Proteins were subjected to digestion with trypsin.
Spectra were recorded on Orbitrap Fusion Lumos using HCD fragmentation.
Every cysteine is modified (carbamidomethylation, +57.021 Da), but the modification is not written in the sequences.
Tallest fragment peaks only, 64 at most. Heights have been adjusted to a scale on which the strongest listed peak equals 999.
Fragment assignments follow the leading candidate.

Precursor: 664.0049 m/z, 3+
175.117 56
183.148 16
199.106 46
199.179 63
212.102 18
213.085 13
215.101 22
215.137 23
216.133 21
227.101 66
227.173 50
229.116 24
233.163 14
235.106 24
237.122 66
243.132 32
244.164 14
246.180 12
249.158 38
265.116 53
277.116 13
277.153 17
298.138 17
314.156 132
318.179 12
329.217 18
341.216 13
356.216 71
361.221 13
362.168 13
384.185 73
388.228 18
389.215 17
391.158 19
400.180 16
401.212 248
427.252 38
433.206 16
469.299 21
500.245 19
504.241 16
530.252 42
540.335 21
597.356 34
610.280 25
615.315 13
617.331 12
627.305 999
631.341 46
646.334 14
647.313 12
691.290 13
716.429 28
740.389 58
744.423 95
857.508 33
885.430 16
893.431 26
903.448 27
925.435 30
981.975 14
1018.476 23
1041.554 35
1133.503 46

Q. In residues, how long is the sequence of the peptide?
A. Residues: 17.

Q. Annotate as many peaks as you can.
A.
y1 +R	175.117
y3 +PE	401.212
y4 +E	530.252
y5 +P	627.305
y5^2	314.156
y6 +I	740.389
y7 +Y	903.448
y8 +S(fo)	1018.476
y9 +D	1133.503
b2 +IL	227.173
b3 +E	356.216
b4 +L	469.299
b5 +A	540.335
b6 +G	597.356
b7 +F	744.423
b8 +L	857.508
y3-NH3	384.185
y5-NH3	610.280
a2	199.179
a7	716.429
internal-PE-CO	199.106
internal-LE-CO	215.137
internal-PE	227.101
internal-LD	229.116
internal-LE	243.132
internal-YI-CO	249.158
internal-YI	277.153
internal-GFL	318.179
internal-LAGF	389.215
internal-LELA	427.252
internal-GFLD	433.206

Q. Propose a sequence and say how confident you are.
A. {"ILELAGFLDS(fo)YIPEPER": 0.90}

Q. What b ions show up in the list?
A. b2, b3, b4, b5, b6, b7 and b8.

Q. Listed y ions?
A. y1, y3, y4, y5, y6, y7, y8 and y9.

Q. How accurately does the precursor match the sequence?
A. The error is -8.4 ppm relative to the theoretical m/z of 664.0104.

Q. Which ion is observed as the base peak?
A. The identity of the m/z 627.305 peak is y5: the last 5 residues (PEPER), charge 1+.